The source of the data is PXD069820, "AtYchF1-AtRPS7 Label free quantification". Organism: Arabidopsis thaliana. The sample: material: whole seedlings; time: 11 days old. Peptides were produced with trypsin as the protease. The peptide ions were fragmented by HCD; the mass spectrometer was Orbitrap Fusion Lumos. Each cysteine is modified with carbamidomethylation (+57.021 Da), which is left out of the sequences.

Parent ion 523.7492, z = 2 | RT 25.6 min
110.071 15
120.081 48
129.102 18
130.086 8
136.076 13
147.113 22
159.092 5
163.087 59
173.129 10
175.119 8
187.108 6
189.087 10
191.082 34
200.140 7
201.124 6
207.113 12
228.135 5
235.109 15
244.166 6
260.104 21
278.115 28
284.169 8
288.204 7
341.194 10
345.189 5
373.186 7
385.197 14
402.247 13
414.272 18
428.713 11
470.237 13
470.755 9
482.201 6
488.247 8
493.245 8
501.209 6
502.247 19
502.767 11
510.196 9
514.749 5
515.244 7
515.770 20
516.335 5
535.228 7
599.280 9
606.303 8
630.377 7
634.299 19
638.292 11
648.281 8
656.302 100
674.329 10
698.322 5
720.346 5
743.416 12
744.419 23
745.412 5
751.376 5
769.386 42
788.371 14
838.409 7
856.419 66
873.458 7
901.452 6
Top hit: (+43.01)-FSLGEEGHK (prob. 0.85)
Mods: carbamylation on the N-terminus | Elemental formula: C45H67N13O16 | Precursor mass error: +0.9 ppm | Intensity explained: 61% | Precursor neutral mass: 1045.484 Da
Ion assignments: immonium H = 110.071, immonium F = 120.081, y1-H2O = 129.102, y1-NH3 = 130.086, y1 = 147.113, a1 = 163.087, internal SL-CO = 173.129, b1 = 191.082, internal SL = 201.124, b2-H2O = 260.104, b2 = 278.115, y2 = 284.169, y3 = 341.194, b3-H2O = 373.186, y7 2+ = 385.197, y8 2+ = 428.713, y4 = 470.237, parent-H2O 2+ = 514.749, y5 = 599.280, y6-H2O = 638.292, y6 = 656.302, y7-H2O = 751.376, y7 = 769.386, y8-H2O = 838.409, y8 = 856.419